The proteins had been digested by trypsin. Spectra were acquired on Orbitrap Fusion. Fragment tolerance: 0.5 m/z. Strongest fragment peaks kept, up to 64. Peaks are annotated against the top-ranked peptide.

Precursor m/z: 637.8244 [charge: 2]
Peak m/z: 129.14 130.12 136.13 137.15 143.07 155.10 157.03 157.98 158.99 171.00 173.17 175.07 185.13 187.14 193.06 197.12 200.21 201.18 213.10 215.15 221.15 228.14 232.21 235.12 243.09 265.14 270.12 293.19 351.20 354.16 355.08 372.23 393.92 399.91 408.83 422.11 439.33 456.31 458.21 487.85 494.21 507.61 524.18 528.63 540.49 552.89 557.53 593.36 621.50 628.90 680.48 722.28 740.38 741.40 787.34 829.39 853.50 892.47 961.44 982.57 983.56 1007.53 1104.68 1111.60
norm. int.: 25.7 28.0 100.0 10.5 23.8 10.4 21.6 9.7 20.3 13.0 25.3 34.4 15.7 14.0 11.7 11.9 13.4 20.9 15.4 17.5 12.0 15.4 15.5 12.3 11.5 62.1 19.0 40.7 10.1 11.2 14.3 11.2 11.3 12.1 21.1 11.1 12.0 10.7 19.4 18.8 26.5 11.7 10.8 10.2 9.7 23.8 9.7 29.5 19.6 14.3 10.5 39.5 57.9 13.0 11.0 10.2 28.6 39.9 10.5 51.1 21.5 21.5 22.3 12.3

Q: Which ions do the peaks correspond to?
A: 175.07: y1 +R | 232.21: y2 +G | 494.21: y4 +VY | 593.36: y5 +V | 740.38: y6 +F | 853.50: y7 +L | 982.57: y8 +E | 1111.60: y9 +E | 293.19: b2 +YE | 422.11: b3 +E | 157.03: y1-H2O | 215.15: y2-NH3 | 265.14: a2 | 628.90: precursor-H2O++ | 741.40: y6 M+1 | 983.56: y8 M+1

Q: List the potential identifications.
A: YEELFVVYGR - very strong

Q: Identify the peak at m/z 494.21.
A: The ion y4 gives the peak at m/z 494.21; it corresponds to the last 4 residues (VYGR), charge 1+.

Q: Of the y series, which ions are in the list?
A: y1, y2, y4, y5, y6, y7, y8 and y9.

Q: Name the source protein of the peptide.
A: L-erythrulose 1-kinase (lerK, A0R758), residues 269 to 278.